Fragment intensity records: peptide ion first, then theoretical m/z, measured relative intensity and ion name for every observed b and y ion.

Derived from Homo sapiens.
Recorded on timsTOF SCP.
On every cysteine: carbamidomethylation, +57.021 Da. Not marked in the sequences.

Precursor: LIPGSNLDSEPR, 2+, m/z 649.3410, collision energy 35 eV
272.172=539 [y2]  401.214=545 [y3]  488.246=999 [y4]  603.273=868 [y5]  716.357=480 [y6]
830.400=513 [y7]  917.432=361 [y8]  974.454=315 [y9]  1071.506=651 [y10]

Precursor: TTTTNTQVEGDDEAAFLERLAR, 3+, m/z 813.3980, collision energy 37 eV
405.198=569 [b4]  523.809=417 [y9^2]  620.289=946 [b6]  731.868=509 [y13^2]  748.347=529 [b7]
796.389=900 [y14^2]  845.923=490 [y15^2]  847.416=496 [b8]  909.953=701 [y16^2]  960.477=999 [y17^2]
1017.498=496 [y18^2]  1068.022=582 [y19^2]  1118.546=635 [y20^2]  1169.069=384 [y21^2]

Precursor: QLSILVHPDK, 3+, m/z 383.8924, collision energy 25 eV
359.193=455 [y3]  496.251=999 [y4]  555.350=455 [b5]  595.320=794 [y5]  708.404=981 [y6]

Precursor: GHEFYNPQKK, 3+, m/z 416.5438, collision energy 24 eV
250.663=388 [y4^2]  275.208=400 [y2]  324.130=677 [b3]  403.266=396 [y3]  471.199=846 [b4]
500.319=999 [y4]  614.362=83 [y5]  634.262=987 [b5]  748.305=244 [b6]  777.425=310 [y6]

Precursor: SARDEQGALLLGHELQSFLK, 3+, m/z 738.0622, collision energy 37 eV
260.197=494 [y2]  408.186=717 [b8^2]  464.728=569 [b9^2]  494.297=167 [y4]  501.274=538 [y8^2]
521.270=398 [b10^2]  529.785=390 [y9^2]  577.812=255 [b11^2]  586.327=999 [y10^2]  606.323=434 [b12^2]
622.356=183 [y5]  642.869=100 [y11^2]  674.852=111 [b13^2]  699.411=366 [y12^2]  735.440=314 [y6]
739.373=338 [b14^2]  744.327=203 [b7]  763.440=36 [y14^2]  815.364=764 [b8]  864.483=211 [y7]
903.461=430 [b17^2]  928.448=271 [b9]  976.995=338 [b18^2]  1001.541=175 [y8]  1041.532=394 [b10]
1058.563=76 [y9]  1171.647=255 [y10]  1211.638=80 [b12]

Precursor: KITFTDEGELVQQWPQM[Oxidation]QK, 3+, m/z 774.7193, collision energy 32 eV
275.171=395 [y2]  324.163=449 [y5^2]  343.234=196 [b3]  417.202=391 [y6^2]  418.213=381 [b7^2]
422.207=378 [y3]  481.232=408 [y7^2]  490.302=186 [b4]  511.245=385 [b9^2]  545.261=398 [y8^2]
550.265=253 [y4]  567.787=391 [b10^2]  591.350=277 [b5]  617.322=391 [b11^2]  647.318=999 [y5]
681.351=388 [b12^2]  706.377=111 [b6]  745.380=476 [b13^2]  833.397=395 [y6]  835.420=169 [b7]
838.420=246 [b14^2]  892.441=189 [b8]  961.456=250 [y7]  990.462=260 [y16^2]  1021.484=243 [b9]
1024.493=115 [b17^2]  1089.515=186 [y8]  1134.568=44 [b10]  1188.583=30 [y9]  1233.636=233 [b11]

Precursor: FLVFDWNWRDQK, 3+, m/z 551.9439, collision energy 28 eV
261.160=621 [b2]  360.228=986 [b3]  574.268=532 [y8^2]  647.802=577 [y9^2]  697.336=999 [y10^2]
732.379=442 [y5]  1032.501=384 [y7]

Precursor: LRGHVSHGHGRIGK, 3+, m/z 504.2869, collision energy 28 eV
464.273=862 [b4]  474.760=744 [y9^2]  524.294=999 [y10^2]  650.373=999 [b6]  724.421=999 [y7]
844.454=460 [b8]

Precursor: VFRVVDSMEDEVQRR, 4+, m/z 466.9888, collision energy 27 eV
344.198=879 [y5^2]  401.712=926 [y6^2]  402.224=403 [b7^2]  403.245=361 [b3]  466.233=434 [y7^2]
467.744=968 [b8^2]  502.314=251 [b4]  531.753=628 [y8^2]  575.269=450 [y9^2]  601.382=261 [b5]
632.783=999 [y10^2]  802.417=439 [y6]  803.441=146 [b7]